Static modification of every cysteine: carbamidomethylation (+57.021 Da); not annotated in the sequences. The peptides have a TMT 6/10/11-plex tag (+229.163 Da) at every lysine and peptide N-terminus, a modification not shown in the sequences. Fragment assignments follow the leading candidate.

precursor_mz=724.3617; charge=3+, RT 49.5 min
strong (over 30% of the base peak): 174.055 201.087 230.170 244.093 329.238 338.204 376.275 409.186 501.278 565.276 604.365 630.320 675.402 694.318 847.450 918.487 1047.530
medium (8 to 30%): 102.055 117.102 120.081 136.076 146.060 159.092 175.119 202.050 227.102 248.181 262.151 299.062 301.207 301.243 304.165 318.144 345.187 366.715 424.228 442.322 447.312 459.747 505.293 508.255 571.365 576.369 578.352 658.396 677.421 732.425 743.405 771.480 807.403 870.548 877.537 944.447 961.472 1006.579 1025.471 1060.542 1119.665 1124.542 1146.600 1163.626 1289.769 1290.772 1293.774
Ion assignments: [(102.06, "immonium E"), (120.08, "immonium F"), (159.09, "immonium W"), (175.12, "y1"), (201.09, "int. AE"), (230.17, "whole tag"), (244.09, "int. AGD"), (262.15, "y2"), (301.21, "b1"), (304.17, "int. FGV"), (318.14, "int. VW(diox)"), (345.19, "y3-64"), (409.19, "y3"), (501.28, "y5-64"), (505.29, "b3"), (508.26, "y4"), (565.28, "y5"), (576.37, "a4"), (604.37, "b4"), (630.32, "y6-64"), (675.40, "b5"), (694.32, "y6"), (732.43, "b6"), (743.41, "y7-64"), (807.40, "y7"), (847.45, "b7"), (918.49, "b8"), (961.47, "y8-64"), (1025.47, "y8"), (1047.53, "b9"), (1060.54, "y9-64"), (1124.54, "y9"), (1146.60, "b10")]
Best match: AFGVAGDAEVW(diox)LEGVM(ox)SR
Certainty: 90%
Mods: dioxidation on W11 and oxidation on M16; Mass error: +3.0 ppm; Share of listed intensity explained: 62%; Bond coverage: 16 of 17; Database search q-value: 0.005; From protein: inorganic diphosphatase (DQK91_20870, A0A6M4XCM7); Measured neutral mass: 2170.063 Da; Residues whose order the peaks leave open: F2-G3

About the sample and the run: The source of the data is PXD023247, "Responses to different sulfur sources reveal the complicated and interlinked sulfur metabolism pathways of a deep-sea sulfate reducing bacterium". The analysed material came from Oceanidesulfovibrio marinus. Protein cleavage by trypsin. Fragmentation was carried out by HCD, with Q Exactive Plus as the instrument.